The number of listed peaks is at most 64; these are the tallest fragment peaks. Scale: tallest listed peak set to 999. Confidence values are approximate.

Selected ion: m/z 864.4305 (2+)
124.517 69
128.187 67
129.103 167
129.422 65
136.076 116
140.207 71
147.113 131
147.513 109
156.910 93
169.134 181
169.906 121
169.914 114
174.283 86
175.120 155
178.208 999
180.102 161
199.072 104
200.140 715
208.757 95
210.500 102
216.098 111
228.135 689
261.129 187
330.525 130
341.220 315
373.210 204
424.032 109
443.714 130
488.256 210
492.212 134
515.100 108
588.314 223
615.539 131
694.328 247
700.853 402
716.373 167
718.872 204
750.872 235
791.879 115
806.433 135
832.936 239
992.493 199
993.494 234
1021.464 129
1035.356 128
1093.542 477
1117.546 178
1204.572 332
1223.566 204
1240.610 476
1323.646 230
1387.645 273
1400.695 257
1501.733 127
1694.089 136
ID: NILM[Oxidation]FTGETEATKEK
Confidence: almost certain, 99%
Modifications: oxidation on M4 | Chemical formula: C74H122N18O27S | Calculated mass: 1726.8448 Da | Mass error: +1.0 ppm | Matched intensity: 45% | Backbone bonds with an ion: 8 of 14 | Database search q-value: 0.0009 | Protein's organism: Homo sapiens | Measured neutral mass: 1726.846 Da
Assigned peaks:
mz,ion
147.113,y(1)
806.433,y(7)
992.493,y(9)
1093.542,y(10)
1240.610,y(11)
1387.645,y(12)
694.328,y(12)(2+)
750.872,y(13)(2+)
228.135,b(2)
341.220,b(3)
488.256,b(4)
1223.566,b(11)
129.103,y(1)-H2O
1323.646,y(12)-CH4SO
718.872,y(13)-CH4SO(2+)
200.140,a(2)
993.494,y(9) 13C

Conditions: Sample origin: Homo sapiens. Experimental condition: material: cells; genotype: overexpression of Flag-tagged SETD5 and OGT; treatment: Thiamet-G (OGA inhibitor); extract: anti-FLAG immunoprecipitation, SETD5 gel band in-gel tryptic digest. Protease: trypsin. Run on Orbitrap Fusion Lumos, fragmented with HCD.